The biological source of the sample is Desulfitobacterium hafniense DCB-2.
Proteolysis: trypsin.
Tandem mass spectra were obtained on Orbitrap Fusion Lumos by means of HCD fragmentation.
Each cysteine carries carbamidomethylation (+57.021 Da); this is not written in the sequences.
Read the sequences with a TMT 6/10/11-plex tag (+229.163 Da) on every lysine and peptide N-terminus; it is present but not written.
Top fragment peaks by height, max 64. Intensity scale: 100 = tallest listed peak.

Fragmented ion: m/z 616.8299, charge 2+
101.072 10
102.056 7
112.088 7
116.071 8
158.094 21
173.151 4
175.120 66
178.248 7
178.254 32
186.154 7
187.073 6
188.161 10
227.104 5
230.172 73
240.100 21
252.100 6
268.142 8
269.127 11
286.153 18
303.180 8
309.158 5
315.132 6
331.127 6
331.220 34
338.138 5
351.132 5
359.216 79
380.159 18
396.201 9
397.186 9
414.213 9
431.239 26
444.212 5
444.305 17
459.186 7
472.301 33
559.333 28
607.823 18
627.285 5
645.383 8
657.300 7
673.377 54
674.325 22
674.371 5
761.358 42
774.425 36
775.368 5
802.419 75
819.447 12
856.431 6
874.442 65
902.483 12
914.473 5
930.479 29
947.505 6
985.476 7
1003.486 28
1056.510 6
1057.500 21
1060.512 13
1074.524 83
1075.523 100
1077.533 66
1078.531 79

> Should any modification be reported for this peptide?
No.

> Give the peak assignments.
b1	359.216
b6	802.419
tag ion	230.172
y1	175.120
y8	874.442
b5	673.377
y7	761.358
a6	774.425
a1	331.220
b2	472.301
b7	930.479
b3	559.333
y3	431.239
y6	674.325
y1-NH3	158.094
y2-NH3	286.153
prec-H2O 2+	607.823
a2	444.305
a7	902.483
immonium Q	101.072
y3-NH3	414.213
a5	645.383
y2	303.180
immonium E	102.056
immonium R-NH3	112.088
y6-NH3	657.300
internal-GE	187.073
y8-H2O	856.431
internal-GEQ	315.132
internal-SGGE	331.127
y5 2+	309.158

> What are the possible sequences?
1. ELSGGEQQR 99%